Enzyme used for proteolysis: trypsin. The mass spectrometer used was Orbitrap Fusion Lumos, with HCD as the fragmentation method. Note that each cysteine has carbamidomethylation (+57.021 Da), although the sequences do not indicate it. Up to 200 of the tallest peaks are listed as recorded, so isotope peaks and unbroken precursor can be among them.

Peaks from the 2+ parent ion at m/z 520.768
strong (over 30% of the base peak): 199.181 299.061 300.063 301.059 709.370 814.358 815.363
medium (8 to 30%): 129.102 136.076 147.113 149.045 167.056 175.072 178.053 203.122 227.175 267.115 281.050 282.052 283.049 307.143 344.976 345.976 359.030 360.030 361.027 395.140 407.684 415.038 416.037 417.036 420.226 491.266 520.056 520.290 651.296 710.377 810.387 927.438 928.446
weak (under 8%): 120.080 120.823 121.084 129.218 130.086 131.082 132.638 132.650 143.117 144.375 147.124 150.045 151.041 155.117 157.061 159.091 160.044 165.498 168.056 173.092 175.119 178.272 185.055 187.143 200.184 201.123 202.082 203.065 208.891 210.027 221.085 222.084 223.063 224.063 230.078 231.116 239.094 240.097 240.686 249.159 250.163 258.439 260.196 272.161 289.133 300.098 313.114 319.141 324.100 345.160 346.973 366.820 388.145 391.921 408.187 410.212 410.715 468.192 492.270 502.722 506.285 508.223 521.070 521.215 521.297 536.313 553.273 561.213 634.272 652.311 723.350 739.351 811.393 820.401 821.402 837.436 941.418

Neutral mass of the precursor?
Neutral mass: 1039.521 Da; formula: (m/z − 1.00728) × 2.

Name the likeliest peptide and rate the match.
LLYCALCK [99%]

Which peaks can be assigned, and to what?
147.113: y1; 307.143: y2; 420.226: y3; 491.266: y4; 651.296: y5; 814.358: y6; 407.684: y6++; 927.438: y7; 227.175: b2; 129.102: y1-H2O; 130.086: y1-NH3; 289.133: y2-H2O; 634.272: y5-NH3; 199.181: a2; 345.160: internal CAL; 395.140: internal YCA; 508.223: internal LYCA; 136.076: imm. Y; 200.184: a2 iso1; 408.187: y6++ iso1; 492.270: y4 iso1; 815.363: y6 iso1; 928.446: y7 iso1

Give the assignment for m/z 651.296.
Ion: y5. m/z: 651.296. Corresponds to the last 5 residues (CALCK), charge 1+.

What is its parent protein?
Zinc finger protein 385A (Znf385a, Q8VD12), residues 200 to 207; the same sequence is also encoded elsewhere (other genes: 1).

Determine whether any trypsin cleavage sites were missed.
None were missed.

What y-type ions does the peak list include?
y1, y2, y3, y4, y5, y6 and y7.